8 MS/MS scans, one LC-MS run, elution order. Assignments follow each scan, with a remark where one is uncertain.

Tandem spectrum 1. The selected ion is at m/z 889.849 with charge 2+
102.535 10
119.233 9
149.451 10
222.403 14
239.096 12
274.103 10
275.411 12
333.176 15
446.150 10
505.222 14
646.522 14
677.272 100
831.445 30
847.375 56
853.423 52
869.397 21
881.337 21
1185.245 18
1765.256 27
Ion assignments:
333.176  y(3)
505.222  y(5)
677.272  y(7)
847.375  y(9)
274.103  b(3)
446.150  b(5)
881.337  prec-NH3++
Suggested sequence: TGDGDNENEGIGDGDGEK [90%]
Mods: none | Monoisotopic mass: 1777.6875 Da | Cleavages seen: 6 of 17 | Source protein: Uncharacterized protein, isoform B (NEST:bs23f04, M9PBM5) | Organism: Drosophila melanogaster | Order taken from the database: T1-D3, G4-D5, N6-E9, G10-I11, G12-D13, G14-D15, G16-K18

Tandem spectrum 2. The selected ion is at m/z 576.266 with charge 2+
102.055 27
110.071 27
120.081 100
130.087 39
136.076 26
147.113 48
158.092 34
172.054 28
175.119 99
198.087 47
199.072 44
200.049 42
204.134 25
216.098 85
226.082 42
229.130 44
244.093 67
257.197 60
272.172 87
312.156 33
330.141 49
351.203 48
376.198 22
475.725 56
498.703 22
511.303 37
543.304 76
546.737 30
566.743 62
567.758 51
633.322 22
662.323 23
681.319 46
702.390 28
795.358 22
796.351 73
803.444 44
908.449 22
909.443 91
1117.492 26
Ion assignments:
147.113  y(1)
204.134  y(2)
351.203  y(3)
795.358  y(7)
908.449  y(8)
244.093  b(2)
130.087  y(1)-NH3
662.323  y(6)-H2O
226.082  b(2)-H2O
216.098  a(2)
567.758  prec-NH3++
330.141  internal-NSQ
102.055  imm. E
120.081  imm. F
Suggested sequence: NELDNSQFGK [90%]
Mods: none | Monoisotopic mass: 1150.5255 Da | Cleavages seen: 5 of 9 | Order taken from the database: N1-E2, D4-Q7

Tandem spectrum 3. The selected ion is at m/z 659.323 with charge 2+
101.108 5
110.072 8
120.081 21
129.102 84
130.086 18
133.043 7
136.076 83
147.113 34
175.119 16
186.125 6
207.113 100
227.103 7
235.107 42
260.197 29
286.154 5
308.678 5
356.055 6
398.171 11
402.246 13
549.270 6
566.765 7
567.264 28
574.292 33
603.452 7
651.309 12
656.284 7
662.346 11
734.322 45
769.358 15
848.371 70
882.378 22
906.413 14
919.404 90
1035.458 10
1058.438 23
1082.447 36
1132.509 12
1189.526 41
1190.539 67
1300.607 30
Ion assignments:
147.113  y(1)
260.197  y(2)
549.270  y(4)
662.346  y(5)
906.413  y(7)
1035.458  y(8)
1132.509  y(9)
566.765  y(9)++
1189.526  y(10)
186.125  b(2)
656.284  b(6)
769.358  b(7)
1058.438  b(9)
129.102  y(1)-H2O
130.086  y(1)-NH3
101.108  a(1)
133.043  imm. C(cam)
Suggested sequence: KGPEEDLC[Carbamidomethyl]ELK [99%]
Mods: carbamidomethylation on C8 | Monoisotopic mass: 1316.6282 Da | Cleavages seen: 8 of 10 | Source protein: Male-specific transcript 84B, isoform B (Mst84B, Q86BB0) | Organism: Drosophila melanogaster | Order taken from the database: E5-D6, C8-E9
Probable co-eluting peptide: SFYANC[Carbamidomethyl]GDNIR [z=2] - y(1) 175.119, b(2) 235.107, b(3) 398.171, y(3) 402.246, y(5) 574.292, y(6) 734.322, y(8) 919.404

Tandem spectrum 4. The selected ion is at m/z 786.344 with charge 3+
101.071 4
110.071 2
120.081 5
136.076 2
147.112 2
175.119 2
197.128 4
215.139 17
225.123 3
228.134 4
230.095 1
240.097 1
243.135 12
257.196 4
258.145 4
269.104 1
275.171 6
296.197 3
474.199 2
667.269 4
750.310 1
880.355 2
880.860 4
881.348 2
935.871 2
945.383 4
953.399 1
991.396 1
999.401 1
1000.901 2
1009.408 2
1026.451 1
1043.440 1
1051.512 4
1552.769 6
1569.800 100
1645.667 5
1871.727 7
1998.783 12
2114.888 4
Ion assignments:
147.112  y(1)
275.171  y(2)
953.399  y(8)
880.355  y(14)++
2114.888  y(17)
243.135  b(2)
258.145  y(2)-NH3
935.871  y(15)-NH3++
1998.783  y(16)-NH3
999.401  y(16)-H2O++
225.123  b(2)-H2O
215.139  a(2)
101.071  imm. Q
110.071  imm. H
120.081  imm. F
Suggested sequence: ELVQQDFFEMHTNNM[Oxidation]SDQK [85%]
Mods: oxidation on M15 | Monoisotopic mass: 2356.0100 Da | Cleavages seen: 5 of 18 | Source protein: Dynein heavy chain at 16F (Dhc16F, Q9VWZ3) | Organism: Drosophila melanogaster | Order taken from the database: E1-L2, V3-Q5, D6-H11, T12-D17

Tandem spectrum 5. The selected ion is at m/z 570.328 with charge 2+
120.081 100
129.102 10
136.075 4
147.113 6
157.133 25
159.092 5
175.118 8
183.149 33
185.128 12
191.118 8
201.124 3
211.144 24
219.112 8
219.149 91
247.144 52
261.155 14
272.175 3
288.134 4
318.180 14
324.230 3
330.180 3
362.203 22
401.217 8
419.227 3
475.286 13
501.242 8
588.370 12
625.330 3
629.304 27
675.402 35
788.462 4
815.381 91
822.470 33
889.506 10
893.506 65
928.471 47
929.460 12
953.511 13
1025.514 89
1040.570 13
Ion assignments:
147.113  y(1)
261.155  y(2)
362.203  y(3)
475.286  y(4)
588.370  y(5)
675.402  y(6)
822.470  y(7)
893.506  y(8)
1040.570  y(9)
247.144  b(2)
318.180  b(3)
129.102  y(1)-H2O
219.149  a(2)
191.118  internal-FA-CO
201.124  internal-SL
219.112  internal-FA
419.227  internal-AFSL
120.081  imm. F
Suggested sequence: VFAFSLITNK [99%]
Mods: none | Monoisotopic mass: 1138.6386 Da | Cleavages seen: 9 of 9 | Order taken from the database: none
Probable co-eluting peptide: LPLWQYYR [z=2] - y(1) 175.118, b(2) 211.144, b(3) 324.230, y(3) 501.242, y(4) 629.304, y(5) 815.381, y(6) 928.471, y(7) 1025.514

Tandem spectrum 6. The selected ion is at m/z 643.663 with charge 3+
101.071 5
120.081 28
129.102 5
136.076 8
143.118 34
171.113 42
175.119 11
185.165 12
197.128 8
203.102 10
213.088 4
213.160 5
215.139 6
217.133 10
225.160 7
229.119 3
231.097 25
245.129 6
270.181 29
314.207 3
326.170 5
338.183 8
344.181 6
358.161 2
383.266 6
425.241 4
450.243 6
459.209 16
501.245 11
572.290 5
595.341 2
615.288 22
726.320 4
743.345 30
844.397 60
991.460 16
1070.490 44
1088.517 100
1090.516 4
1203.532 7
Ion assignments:
175.119  y(1)
338.183  y(2)
501.245  y(3)
615.288  y(4)
743.345  y(5)
844.397  y(6)
991.460  y(7)
1088.517  y(8)
1203.532  y(9)
171.113  b(2)
270.181  b(3)
383.266  b(4)
726.320  y(5)-NH3
595.341  b(6)-H2O
143.118  a(2)
185.165  internal-VI-CO
197.128  internal-IT-H2O
203.102  internal-TE-CO
213.088  internal-DP
213.160  internal-VI
215.139  internal-IT
217.133  internal-PF-CO
229.119  internal-LD
231.097  internal-TE
245.129  internal-PF
314.207  internal-VIT
326.170  internal-LDP
344.181  internal-ITE
358.161  internal-ELD
459.209  internal-TELD
101.071  imm. Q
120.081  imm. F
136.076  imm. Y
Suggested sequence: AVVITELDPFTQNYYR [99%]
Mods: none | Monoisotopic mass: 1927.9680 Da | Cleavages seen: 12 of 15 | Order taken from the database: A1-V2, T5-L7

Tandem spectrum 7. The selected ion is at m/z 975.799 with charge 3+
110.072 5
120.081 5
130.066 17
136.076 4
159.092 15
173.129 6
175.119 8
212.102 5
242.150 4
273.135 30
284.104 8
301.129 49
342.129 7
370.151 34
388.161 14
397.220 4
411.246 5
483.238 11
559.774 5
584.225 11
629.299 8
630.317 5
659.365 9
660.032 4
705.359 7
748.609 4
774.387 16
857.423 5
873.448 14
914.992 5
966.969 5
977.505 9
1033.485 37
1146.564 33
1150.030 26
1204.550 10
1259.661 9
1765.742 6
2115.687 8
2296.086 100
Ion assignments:
175.119  y(1)
411.246  y(3)
659.365  y(5)
774.387  y(6)
873.448  y(7)
1033.485  y(8)
1146.564  y(9)
1259.661  y(10)
857.423  y(14)++
301.129  b(2)
388.161  b(3)
629.299  b(5)
1204.550  y(20)-NH3++
284.104  b(2)-NH3
370.151  b(3)-H2O
483.238  b(4)-H2O
273.135  a(2)
212.102  internal-PN
242.150  internal-LQ
342.129  internal-PDE
110.072  imm. H
120.081  imm. F
159.092  imm. W
Suggested sequence: NWSLQPNEENPDEIILC[Carbamidomethyl]VDTFHVR [99%]
Mods: carbamidomethylation on C17 | Monoisotopic mass: 2924.3763 Da | Cleavages seen: 12 of 23 | Source protein: AT08232p (CG12982, Q7KTX4) | Organism: Drosophila melanogaster | Order taken from the database: N1-W2, L4-Q5, P6-N10, P11-I14, T20-F21, H22-V23

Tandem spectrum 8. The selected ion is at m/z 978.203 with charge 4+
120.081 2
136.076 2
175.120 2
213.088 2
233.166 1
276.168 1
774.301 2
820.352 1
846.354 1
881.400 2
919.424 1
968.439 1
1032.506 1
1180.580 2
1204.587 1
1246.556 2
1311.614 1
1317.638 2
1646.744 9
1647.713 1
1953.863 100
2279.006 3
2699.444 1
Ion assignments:
175.120  y(1)
820.352  y(6)
919.424  y(7)
1032.506  y(8)
1646.744  y(14)
881.400  y(15)++
1246.556  y(21)++
1204.587  b(10)
1317.638  b(11)
233.166  a(2)
120.081  imm. F
Suggested sequence: IFSELFHSENLTPDFEEIDPAMDEALVC[Carbamidomethyl]NSFHR [45%] or LFSELFHSENLTPDFEEIDPAMDEALVC[Carbamidomethyl]NSFHR [45%]
These differ only by I and L, which have the same mass.

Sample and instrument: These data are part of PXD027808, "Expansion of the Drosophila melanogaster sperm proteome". Origin (species): Drosophila melanogaster. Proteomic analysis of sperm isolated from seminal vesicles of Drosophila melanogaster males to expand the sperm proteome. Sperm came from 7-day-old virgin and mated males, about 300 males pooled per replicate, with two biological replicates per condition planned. Sperm in LDS buffer with reducing agent, 1D SDS-PAGE, in-gel trypsin digestion; nano C18 EASY-spray column, 120 min acetonitrile gradient; Q Exactive, data-dependent Top 20 MS/MS. Conditions of this sample: strain: w1118; material: sperm from seminal vesicles; time: 7 days old; medium: cornmeal medium. Protein digestion was performed with trypsin. Spectra from Q Exactive.